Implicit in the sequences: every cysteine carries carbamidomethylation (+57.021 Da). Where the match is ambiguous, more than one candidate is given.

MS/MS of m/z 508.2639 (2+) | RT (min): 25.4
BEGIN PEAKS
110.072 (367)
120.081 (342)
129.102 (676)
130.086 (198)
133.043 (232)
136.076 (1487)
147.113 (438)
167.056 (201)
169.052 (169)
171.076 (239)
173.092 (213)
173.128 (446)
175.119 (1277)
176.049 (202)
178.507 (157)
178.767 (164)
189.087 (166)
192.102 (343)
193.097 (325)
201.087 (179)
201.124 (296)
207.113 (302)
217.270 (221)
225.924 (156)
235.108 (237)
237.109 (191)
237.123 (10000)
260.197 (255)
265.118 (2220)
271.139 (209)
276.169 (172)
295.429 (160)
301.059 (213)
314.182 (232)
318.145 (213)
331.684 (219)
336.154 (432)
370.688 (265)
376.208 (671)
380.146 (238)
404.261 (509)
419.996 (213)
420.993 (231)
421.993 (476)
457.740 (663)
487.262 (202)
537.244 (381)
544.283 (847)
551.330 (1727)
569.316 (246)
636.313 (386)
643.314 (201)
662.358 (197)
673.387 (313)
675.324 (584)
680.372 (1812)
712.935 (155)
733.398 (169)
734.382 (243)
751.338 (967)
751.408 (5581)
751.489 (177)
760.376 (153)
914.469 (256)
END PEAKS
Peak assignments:
y1	175.12
y3	404.26
y4	551.33
y4 2+	276.17
y5	680.37
y6	751.41
y6 2+	376.21
y7	914.47
y7 2+	457.74
b2	265.12
b3	336.15
y5-H2O	662.36
y5-H2O 2+	331.68
y6-H2O	733.40
y6-NH3	734.38
b3-H2O	318.15
a2	237.12
int. AE-CO	173.09
int. AE	201.09
int. YA-CO	207.11
int. YA	235.11
imm. F	120.08
imm. Y	136.08
Plausible peptides:
1. TYAEFTKR | 0.99
Theoretical neutral mass: 1014.5134 Da; Intensity explained: 70%; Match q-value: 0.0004; From protein: Methylenetetrahydrofolate dehydrogenase (Nad ) (A0A0F7SYS6); Protein positions: 50-57; Measured neutral mass: 1014.513 Da

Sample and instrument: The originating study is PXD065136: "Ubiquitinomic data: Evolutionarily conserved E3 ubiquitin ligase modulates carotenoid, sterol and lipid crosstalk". Taxonomy: Phaffia rhodozyma. Experimental condition: strain: CBS 6938; genotype: wild type; material: cells; time: 12 h culture; extract: K-ε-GG ubiquitin remnant peptide enrichment. The proteins were cleaved with trypsin. MS2 spectra: HCD, acquired on Q Exactive HF-X.